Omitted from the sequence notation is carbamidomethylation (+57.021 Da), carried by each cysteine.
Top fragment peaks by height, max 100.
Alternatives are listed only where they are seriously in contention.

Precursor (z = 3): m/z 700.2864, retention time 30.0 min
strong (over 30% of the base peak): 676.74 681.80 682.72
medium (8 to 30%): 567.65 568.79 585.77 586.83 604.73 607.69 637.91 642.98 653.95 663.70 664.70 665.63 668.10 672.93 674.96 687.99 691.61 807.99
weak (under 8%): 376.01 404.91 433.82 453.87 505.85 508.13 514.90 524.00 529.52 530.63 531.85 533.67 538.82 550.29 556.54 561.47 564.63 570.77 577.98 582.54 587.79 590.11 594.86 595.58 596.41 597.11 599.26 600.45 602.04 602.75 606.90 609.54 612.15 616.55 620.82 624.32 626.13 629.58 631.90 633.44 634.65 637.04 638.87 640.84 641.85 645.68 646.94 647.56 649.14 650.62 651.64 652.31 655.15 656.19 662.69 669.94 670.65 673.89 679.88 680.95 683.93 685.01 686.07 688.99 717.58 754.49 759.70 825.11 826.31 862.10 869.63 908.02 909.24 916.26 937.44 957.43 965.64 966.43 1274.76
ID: no peptide assigned
Precursor neutral mass: 2097.837 Da

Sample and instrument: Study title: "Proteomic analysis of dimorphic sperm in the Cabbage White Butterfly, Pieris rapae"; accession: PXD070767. The sample was taken from Pieris rapae rapae. Digestion protease: trypsin. MS/MS on Orbitrap Fusion Lumos, fragmentation by CID. Expect fragment mass errors of up to 0.5 m/z.